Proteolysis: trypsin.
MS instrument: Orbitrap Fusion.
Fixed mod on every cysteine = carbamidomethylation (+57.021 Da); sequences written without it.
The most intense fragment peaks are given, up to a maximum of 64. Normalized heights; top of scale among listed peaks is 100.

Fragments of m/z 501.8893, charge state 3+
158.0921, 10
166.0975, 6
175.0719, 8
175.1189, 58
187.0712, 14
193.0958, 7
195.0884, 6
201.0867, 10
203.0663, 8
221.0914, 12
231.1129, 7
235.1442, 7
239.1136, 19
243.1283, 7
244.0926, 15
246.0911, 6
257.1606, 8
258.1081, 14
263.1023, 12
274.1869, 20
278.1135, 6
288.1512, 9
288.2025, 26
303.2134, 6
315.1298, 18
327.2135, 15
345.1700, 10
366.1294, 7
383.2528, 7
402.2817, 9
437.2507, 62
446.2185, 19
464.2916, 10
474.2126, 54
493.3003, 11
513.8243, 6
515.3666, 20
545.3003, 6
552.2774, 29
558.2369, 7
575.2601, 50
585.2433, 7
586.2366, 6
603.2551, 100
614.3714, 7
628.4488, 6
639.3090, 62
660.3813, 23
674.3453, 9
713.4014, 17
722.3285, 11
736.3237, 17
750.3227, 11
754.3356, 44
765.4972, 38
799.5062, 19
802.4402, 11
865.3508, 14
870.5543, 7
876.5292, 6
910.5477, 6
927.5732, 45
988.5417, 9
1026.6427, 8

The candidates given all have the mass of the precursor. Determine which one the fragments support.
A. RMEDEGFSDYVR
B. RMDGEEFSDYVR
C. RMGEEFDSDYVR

C.

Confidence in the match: near certain
Labelled peaks: 158.0921 y1-NH3, 175.0719 DS-CO internal, 175.1189 y1, 187.0712 GE internal, 203.0663 DS internal, 257.1606 y2-NH3, 263.1023 FD internal, 274.1869 y2, 288.1512 b2, 345.1700 b3, 366.1294 SDY internal, 437.2507 y3, 446.2185 a4, 474.2126 b4, 552.2774 y4, 575.2601 a5, 585.2433 b5-H2O, 603.2551 b5, 639.3090 y5, 722.3285 a6, 736.3237 y6-H2O, 750.3227 b6, 754.3356 y6, 865.3508 b7